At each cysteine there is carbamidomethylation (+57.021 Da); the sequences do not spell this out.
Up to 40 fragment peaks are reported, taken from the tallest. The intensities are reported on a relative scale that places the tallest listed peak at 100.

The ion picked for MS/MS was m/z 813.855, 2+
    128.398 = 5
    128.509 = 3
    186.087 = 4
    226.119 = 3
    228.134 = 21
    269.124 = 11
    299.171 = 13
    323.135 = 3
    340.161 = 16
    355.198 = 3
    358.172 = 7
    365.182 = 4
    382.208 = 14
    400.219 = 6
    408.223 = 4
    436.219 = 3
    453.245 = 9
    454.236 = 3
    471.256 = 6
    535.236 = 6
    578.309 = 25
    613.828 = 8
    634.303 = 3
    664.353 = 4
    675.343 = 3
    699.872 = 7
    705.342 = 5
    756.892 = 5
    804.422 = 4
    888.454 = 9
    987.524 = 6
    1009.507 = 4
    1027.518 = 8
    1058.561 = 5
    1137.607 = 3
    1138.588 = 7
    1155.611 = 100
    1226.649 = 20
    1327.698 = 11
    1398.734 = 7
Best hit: FGDQM(ox)NNVAVTDGDK 0.90
Mods: oxidation on M5; Elemental formula: C66H103N19O27S; Theoretical neutral mass: 1625.6992 Da; Intensity explained: 5%; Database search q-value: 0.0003; Protein's organism: Segatella baroniae; Precursor neutral mass: 1625.695 Da; Residues the ladder does not order: F1-N7, T11-K15
Peak identities:
    128.398 = 5 "?"
    128.509 = 3 "?"
    186.087 = 4 "?"
    226.119 = 3 "?"
    228.134 = 21 "?"
    269.124 = 11 "?"
    299.171 = 13 "?"
    323.135 = 3 "?"
    340.161 = 16 "?"
    355.198 = 3 "?"
    358.172 = 7 "?"
    365.182 = 4 "?"
    382.208 = 14 "?"
    400.219 = 6 "?"
    408.223 = 4 "?"
    436.219 = 3 "?"
    453.245 = 9 "?"
    454.236 = 3 "?"
    471.256 = 6 "?"
    535.236 = 6 "y5"
    578.309 = 25 "?"
    613.828 = 8 "?"
    634.303 = 3 "y6"
    664.353 = 4 "?"
    675.343 = 3 "?"
    699.872 = 7 "?"
    705.342 = 5 "y7"
    756.892 = 5 "?"
    804.422 = 4 "y8"
    888.454 = 9 "?"
    987.524 = 6 "?"
    1009.507 = 4 "?"
    1027.518 = 8 "?"
    1058.561 = 5 "?"
    1137.607 = 3 "?"
    1138.588 = 7 "?"
    1155.611 = 100 "?"
    1226.649 = 20 "?"
    1327.698 = 11 "?"
    1398.734 = 7 "?"

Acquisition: The sample was taken from Segatella baroniae B14. Conditions of this sample: strain: B14; material: cells; medium: M2-B. enzyme=trypsin. These are HCD spectra acquired on Q Exactive HF.